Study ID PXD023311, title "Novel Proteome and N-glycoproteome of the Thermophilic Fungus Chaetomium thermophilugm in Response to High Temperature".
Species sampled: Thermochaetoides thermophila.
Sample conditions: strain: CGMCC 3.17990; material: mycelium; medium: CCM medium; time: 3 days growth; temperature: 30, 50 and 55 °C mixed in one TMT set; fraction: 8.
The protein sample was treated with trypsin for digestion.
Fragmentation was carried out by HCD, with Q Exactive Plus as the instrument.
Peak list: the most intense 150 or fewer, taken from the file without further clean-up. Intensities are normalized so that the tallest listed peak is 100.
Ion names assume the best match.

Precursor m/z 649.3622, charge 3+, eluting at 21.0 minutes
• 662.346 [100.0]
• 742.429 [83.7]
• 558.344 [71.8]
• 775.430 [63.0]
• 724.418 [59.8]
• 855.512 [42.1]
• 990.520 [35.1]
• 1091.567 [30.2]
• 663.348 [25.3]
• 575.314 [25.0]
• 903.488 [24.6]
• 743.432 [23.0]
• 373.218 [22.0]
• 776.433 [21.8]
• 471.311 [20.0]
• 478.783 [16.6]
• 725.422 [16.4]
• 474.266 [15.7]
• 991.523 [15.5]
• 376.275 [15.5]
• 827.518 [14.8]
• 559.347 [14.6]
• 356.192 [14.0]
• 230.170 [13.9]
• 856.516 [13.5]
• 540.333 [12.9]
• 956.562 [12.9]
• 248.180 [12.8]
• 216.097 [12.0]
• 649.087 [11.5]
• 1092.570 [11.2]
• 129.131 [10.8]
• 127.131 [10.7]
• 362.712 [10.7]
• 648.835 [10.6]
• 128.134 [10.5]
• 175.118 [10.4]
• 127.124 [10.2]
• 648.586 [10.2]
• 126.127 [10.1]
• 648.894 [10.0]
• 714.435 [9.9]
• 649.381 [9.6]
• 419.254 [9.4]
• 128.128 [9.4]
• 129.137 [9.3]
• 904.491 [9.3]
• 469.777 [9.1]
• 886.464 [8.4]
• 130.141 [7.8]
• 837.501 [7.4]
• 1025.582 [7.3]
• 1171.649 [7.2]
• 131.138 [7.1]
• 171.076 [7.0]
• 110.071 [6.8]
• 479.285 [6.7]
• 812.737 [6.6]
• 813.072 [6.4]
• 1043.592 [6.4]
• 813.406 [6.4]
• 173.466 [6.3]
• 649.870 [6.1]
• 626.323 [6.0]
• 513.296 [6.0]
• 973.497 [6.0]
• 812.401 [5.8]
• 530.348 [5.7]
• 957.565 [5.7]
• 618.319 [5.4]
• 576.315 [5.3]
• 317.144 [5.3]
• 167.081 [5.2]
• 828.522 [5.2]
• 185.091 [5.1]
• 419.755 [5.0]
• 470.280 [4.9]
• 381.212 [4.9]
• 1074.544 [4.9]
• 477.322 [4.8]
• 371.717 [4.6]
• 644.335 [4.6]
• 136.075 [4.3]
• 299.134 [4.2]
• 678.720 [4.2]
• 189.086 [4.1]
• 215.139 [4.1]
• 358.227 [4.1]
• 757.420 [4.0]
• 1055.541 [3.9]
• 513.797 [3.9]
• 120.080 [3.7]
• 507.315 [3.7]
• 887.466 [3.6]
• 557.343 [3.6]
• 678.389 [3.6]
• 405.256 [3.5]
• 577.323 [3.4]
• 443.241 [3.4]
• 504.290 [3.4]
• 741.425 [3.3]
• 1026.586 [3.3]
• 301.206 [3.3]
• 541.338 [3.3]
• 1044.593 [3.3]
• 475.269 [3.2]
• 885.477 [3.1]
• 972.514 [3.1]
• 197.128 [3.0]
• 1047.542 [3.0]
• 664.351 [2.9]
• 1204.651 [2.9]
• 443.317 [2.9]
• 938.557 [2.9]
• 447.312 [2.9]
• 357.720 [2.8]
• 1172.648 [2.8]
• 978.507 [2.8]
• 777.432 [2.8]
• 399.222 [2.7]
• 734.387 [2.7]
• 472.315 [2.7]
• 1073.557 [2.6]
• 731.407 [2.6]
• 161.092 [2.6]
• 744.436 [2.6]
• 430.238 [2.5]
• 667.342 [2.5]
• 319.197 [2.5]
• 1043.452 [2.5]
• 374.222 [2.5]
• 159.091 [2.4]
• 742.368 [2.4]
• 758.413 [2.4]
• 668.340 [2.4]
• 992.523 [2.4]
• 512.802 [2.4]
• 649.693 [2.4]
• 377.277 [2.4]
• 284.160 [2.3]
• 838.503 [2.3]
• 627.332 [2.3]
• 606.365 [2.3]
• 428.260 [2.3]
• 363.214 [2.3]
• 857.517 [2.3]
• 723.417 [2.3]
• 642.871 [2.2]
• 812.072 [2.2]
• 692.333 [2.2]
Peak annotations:
m/z 175.118: y1
m/z 373.218: y3
m/z 474.266: y4
m/z 575.314: y5
m/z 662.346: y6
m/z 775.430: y7
m/z 903.488: y8
m/z 990.520: y9
m/z 1091.567: y10
m/z 1204.651: y11
m/z 301.206: b1
m/z 358.227: b2
m/z 471.311: b3
m/z 558.344: b4
m/z 742.429: b6
m/z 855.512: b7
m/z 956.562: b8
m/z 1043.592: b9
m/z 1171.649: b10
m/z 356.192: y3-NH3
m/z 644.335: y6-H2O
m/z 757.420: y7-H2O
m/z 885.477: y8-H2O
m/z 886.464: y8-NH3
m/z 443.241: y8-H2O++
m/z 972.514: y9-H2O
m/z 973.497: y9-NH3
m/z 1073.557: y10-H2O
m/z 1074.544: y10-NH3
m/z 540.333: b4-H2O
m/z 724.418: b6-H2O
m/z 837.501: b7-H2O
m/z 938.557: b8-H2O
m/z 1025.582: b9-H2O
m/z 443.317: a3
m/z 530.348: a4
m/z 714.435: a6
m/z 827.518: a7
m/z 161.092: internal TS-CO
m/z 167.081: internal SP-H2O
m/z 171.076: internal TS-H2O
m/z 185.091: internal SP
m/z 189.086: internal TS
m/z 197.128: internal IT-H2O
m/z 215.139: internal IT
m/z 216.097: internal SQ
m/z 299.134: internal TSQ-H2O
m/z 317.144: internal TSQ
m/z 399.222: internal PSIT
m/z 230.170: intact tag
m/z 126.127: reporter
m/z 127.124: reporter
m/z 127.131: reporter
m/z 128.128: reporter
m/z 128.134: reporter
m/z 129.131: reporter
m/z 129.137: reporter
m/z 130.141: reporter
m/z 131.138: reporter
m/z 374.222: y3 iso1
m/z 472.315: b3 iso1
m/z 475.269: y4 iso1
m/z 541.338: b4-H2O iso1
m/z 559.347: b4 iso1
m/z 576.315: y5 iso1
m/z 577.323: y5 iso2
m/z 663.348: y6 iso1
m/z 664.351: y6 iso2
m/z 725.422: b6-H2O iso1
m/z 743.432: b6 iso1
m/z 744.436: b6 iso2
m/z 776.433: y7 iso1
m/z 777.432: y7 iso2
m/z 828.522: a7 iso1
m/z 838.503: b7-H2O iso1
m/z 856.516: b7 iso1
m/z 857.517: b7 iso2
m/z 887.466: y8-NH3 iso1
m/z 904.491: y8 iso1
m/z 957.565: b8 iso1
m/z 991.523: y9 iso1
m/z 992.523: y9 iso2
m/z 1026.586: b9-H2O iso1
m/z 1044.593: b9 iso1
m/z 1092.570: y10 iso1
m/z 1172.648: b10 iso1
Peptide call: [TMT6plex]-AGLSPSITSQLSTTPTR (almost certain)
Modifications: a TMT 6/10/11-plex tag on the N-terminus | Error: -1.8 ppm | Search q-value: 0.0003 | Protein match: Dol-P-Man:Man(5)GlcNAc(2)-PP-Dol alpha-1,3-mannosyltransferase (CTHT_0017700, G0S2L8) | Location: 150-166 | Species: Chaetomium thermophilum | Neutral mass: 1945.065 Da